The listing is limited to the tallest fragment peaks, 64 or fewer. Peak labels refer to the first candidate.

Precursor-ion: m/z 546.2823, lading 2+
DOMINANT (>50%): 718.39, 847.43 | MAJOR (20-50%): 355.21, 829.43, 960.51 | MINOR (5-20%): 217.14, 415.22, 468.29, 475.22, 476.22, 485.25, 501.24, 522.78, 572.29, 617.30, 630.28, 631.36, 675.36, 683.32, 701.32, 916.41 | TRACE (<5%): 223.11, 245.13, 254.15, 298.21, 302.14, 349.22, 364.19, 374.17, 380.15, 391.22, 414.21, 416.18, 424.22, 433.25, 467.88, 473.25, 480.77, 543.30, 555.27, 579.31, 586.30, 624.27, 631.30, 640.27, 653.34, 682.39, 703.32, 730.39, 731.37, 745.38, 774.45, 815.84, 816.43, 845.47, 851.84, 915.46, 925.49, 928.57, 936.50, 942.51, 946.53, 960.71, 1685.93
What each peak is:
m/z 355.21: y3
m/z 468.29: y4
m/z 631.36: y5
m/z 718.39: y6
m/z 847.43: y7
m/z 424.22: y7++
m/z 960.51: y8
m/z 480.77: y8++
m/z 245.13: b2
m/z 374.17: b3
m/z 624.27: b5
m/z 829.43: y7-H2O
m/z 415.22: y7-H2O++
m/z 942.51: y8-H2O
m/z 217.14: a2
m/z 364.19: int(SYL)
m/z 380.15: int(ESY)
m/z 414.21: int(YLH)
m/z 485.25: int(YLHA)
m/z 501.24: int(SYLH)
Rank 1: MLESYLHAK
Confidence: very strong
Bond coverage: 6 of 8
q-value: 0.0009
Protein match: Histone-arginine methyltransferase CARM1 (CARM1, Q86X55)
Residues: 268-276

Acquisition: The sample was sourced from Homo sapiens. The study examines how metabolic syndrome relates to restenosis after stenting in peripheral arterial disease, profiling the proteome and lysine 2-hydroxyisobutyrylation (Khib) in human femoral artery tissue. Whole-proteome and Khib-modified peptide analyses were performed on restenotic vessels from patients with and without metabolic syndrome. Tissue ground in liquid nitrogen, lysed in Triton X-100 buffer with protease inhibitors, acetone precipitated, trypsin digested, reduced and alkylated, desalted on Strata X SPE; Khib peptide enrichment for the modification analysis; timsTOF Pro LC-MS/MS. Proteins were digested with trypsin. For these measurements the instrument was timsTOF Pro. Where isotope peaks gave a fragment's charge, it was converted to its singly charged m/z.